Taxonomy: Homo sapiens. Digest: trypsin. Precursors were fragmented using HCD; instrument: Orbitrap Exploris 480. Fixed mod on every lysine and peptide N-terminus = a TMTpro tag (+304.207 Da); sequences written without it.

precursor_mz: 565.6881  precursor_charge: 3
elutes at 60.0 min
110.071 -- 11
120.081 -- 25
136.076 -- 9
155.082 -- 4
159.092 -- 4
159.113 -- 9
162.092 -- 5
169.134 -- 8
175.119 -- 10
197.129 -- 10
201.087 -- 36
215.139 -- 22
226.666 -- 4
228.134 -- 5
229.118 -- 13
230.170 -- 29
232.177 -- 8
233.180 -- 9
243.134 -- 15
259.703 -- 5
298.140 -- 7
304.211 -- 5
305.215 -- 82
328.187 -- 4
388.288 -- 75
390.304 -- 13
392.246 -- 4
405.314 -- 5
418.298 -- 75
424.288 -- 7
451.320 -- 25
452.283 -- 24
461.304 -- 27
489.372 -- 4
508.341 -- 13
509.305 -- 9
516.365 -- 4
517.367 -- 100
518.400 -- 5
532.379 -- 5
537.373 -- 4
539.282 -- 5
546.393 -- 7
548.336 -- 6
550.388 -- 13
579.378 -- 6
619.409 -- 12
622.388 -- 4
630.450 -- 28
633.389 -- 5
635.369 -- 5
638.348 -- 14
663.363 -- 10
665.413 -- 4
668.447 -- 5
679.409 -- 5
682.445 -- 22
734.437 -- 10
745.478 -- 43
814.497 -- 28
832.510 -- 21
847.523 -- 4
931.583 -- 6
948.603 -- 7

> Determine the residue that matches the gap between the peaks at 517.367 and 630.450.
Gap 113.083: leucine or isoleucine (L/I), residue mass 113.084.

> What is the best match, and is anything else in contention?
1. LVLDSVKLEA [0.99]

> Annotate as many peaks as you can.
418.298	b1
517.367	b2
630.450	b3
745.478	b4
832.510	b5
931.583	b6
682.445	b7^2+
201.087	y2-H2O
814.497	b5-H2O
390.304	a1
489.372	a2
328.187	internal VLD
619.409	internal SVK
734.437	internal DSVK
305.215	cleaved tag